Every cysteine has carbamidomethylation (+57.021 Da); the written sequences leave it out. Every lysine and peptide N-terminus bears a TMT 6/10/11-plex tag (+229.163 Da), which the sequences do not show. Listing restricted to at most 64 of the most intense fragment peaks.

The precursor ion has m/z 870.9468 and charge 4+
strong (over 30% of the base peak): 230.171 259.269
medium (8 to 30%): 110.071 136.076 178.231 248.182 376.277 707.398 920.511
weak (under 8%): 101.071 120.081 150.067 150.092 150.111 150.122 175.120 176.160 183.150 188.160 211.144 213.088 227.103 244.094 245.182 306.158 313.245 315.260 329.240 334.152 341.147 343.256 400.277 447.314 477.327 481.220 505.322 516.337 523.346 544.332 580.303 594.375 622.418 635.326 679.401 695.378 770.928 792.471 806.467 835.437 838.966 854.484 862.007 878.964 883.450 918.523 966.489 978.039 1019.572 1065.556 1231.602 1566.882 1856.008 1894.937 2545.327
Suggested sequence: VAGSYVNVPDQNIENFGKEYYGANFAR
Estimated confidence: 0.90
Next best: none
Calculated monoisotopic mass: 3479.7516 Da
Intensity explained: 32%
Protein match: Uncharacterized FAD-linked oxidoreductase YvdP (yvdP, O06997)
Position in protein: 397-423
Precursor neutral mass: 3479.758 Da
Peptide ends: one end was not made by the enzyme
Order not fixed by the main ion series: G3-S4, P9-I13, N15-Y21, G22-A26
Annotation:
101.071: imm Q
120.081: imm F
136.076: imm Y
175.120: y1
230.171: cleaved tag
329.240: b1
341.147: int PDQ
400.277: b2
516.337: a4
544.332: b4
635.326: y6
679.401: a5
707.398: b5
806.467: b6
883.450: y13++
920.511: b7
1019.572: b8
1231.602: y19++
1894.937: y14

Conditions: Sample: Bacillus subtilis PY79. The sample: strain: PY79; material: mature spores; extract: high pH reversed-phase peptide fraction; fraction: 4. The protease here was trypsin. Acquisition instrument: Orbitrap Fusion.